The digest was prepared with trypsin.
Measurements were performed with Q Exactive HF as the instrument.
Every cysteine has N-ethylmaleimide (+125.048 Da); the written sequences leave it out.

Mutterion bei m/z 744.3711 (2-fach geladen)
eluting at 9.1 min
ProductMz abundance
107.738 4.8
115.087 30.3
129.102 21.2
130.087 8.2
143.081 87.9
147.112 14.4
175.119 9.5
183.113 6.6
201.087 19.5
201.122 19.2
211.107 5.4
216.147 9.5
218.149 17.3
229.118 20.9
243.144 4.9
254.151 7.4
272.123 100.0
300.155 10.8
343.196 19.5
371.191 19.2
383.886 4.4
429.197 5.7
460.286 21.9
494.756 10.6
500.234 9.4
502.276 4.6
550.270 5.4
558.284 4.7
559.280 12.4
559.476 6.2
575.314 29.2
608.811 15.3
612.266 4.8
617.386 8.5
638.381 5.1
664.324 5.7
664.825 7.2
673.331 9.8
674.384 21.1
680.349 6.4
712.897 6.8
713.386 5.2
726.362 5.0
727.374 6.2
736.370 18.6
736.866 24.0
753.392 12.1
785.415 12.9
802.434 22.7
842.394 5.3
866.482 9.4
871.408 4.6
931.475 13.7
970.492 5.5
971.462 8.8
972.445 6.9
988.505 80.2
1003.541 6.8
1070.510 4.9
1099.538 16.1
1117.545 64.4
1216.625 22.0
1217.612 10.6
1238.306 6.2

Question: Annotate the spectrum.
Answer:
y1 +K	147.11
y2 +A	218.15
y4 +NK	460.29
y5 +D	575.31
y6 +V	674.38
y7 +Q	802.43
y8 +E	931.48
y9 +G	988.51
y9^2	494.76
y10 +E	1117.55
y10^2	559.28
y11 +V	1216.63
y11^2	608.81
y12^2 +E	673.33
b2 +AA	143.08
b3 +E	272.12
b4 +V	371.19
b5 +E	500.23
y1-18	129.10
y1-17	130.09
y2-17	201.12
y5-17	558.28
y7-17	785.42
y9-18	970.49
y10-18	1099.54
y10-18^2	550.27
y12-18^2	664.32
y12-17^2	664.83
a2	115.09
a4	343.20
int AE	201.09
int EV-18	211.11
int EV	229.12
int NK	243.14
int AEV	300.16
int AEVE	429.20

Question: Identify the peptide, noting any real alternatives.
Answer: AAEVEGEQVDNKAK (firm, 99%)

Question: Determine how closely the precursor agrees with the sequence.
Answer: The calculated m/z comes out at 744.3705, for an error of +0.9 ppm.

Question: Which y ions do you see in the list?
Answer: y1, y2, y4, y5, y6, y7, y8, y9, y10, y11 and y12.